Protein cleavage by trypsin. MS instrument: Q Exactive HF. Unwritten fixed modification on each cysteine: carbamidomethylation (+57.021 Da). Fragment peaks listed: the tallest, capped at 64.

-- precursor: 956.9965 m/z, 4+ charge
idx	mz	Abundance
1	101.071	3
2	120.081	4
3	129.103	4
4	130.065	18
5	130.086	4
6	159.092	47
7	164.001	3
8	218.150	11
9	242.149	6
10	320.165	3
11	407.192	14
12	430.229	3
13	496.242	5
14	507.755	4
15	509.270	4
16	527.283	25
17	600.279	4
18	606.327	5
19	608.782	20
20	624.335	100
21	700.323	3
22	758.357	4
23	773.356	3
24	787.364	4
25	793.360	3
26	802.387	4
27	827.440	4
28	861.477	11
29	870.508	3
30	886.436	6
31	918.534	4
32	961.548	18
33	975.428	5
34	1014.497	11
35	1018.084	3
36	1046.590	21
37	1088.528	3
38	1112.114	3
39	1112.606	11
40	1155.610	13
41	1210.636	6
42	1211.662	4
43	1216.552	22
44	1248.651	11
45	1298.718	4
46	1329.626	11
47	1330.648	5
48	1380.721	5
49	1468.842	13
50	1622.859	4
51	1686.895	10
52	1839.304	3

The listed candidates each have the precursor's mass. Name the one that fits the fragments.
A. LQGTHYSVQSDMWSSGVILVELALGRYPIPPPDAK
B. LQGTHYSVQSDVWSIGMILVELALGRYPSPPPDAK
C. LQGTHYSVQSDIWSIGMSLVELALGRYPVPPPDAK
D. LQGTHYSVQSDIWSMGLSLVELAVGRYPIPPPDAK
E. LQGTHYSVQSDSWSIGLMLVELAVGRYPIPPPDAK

Option D. Tally of matched b and y ions: 12 for A, 11 for B, 19 for C, 22 for D and 14 for E.

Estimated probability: 99%
Fragment assignments: y2 218.150, y4 430.229, y5 527.283, y6 624.335, y11 1210.636, y15 1622.859, y16^2+ 861.477, y18^2+ 961.548, y19^2+ 1018.084, y20^2+ 1046.590, y21^2+ 1112.114, y22^2+ 1155.610, y23^2+ 1248.651, b2 242.149, b7 787.364, b8 886.436, b9 1014.497, b9^2+ 507.755, b11 1216.552, b11^2+ 608.782, b12 1329.626, b13^2+ 758.357, y1-18 129.103, y1-17 130.086, y5-18 509.270, y6-18 606.327, b11-17^2+ 600.279, b14-17^2+ 793.360, PPPD internal 407.192, immonium Q 101.071, immonium W 159.092